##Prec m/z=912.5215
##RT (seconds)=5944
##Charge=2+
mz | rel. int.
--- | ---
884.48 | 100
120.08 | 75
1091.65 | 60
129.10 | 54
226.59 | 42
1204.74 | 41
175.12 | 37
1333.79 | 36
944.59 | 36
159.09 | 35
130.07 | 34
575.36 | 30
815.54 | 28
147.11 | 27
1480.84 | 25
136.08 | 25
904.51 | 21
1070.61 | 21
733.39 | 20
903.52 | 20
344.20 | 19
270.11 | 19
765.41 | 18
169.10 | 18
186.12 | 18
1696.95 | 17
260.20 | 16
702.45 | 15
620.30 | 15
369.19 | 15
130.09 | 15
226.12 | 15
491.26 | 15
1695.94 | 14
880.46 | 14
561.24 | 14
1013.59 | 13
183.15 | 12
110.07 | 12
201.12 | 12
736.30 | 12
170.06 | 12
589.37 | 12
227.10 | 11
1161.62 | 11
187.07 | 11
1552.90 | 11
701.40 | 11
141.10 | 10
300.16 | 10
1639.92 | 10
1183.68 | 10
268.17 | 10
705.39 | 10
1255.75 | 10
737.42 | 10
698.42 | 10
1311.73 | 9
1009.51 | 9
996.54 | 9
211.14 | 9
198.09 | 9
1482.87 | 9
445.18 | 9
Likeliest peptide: KGSAFELFELLTSLIR (0.99)
Share of listed intensity explained: 42%
Backbone bonds with an ion: 11 of 15
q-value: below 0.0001
Precursor neutral mass: 1823.028 Da
Marked peaks: F immonium (120.08), b2-NH3 (169.10), y1 (175.12), b2 (186.12), int SL (201.12), b4 (344.20), b5 (491.26), y5 (589.37), b6 (620.30), y6 (702.45), b7 (733.39), y7 (815.54), b8 (880.46), prec-H2O^2+ (903.52), y8 (944.59), b9 (1009.51), y9 (1091.65), y10 (1204.74), y11 (1333.79), y12 (1480.84), y15 (1695.94), y15 M+1 (1696.95)

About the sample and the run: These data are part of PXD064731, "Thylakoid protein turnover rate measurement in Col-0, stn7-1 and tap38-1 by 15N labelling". Sample: Arabidopsis thaliana. Sample conditions: strain: Col-0; genotype: wild type; treatment: 15N metabolic labelling. The protease here was trypsin. MS2 spectra: HCD, acquired on Orbitrap Exploris 240.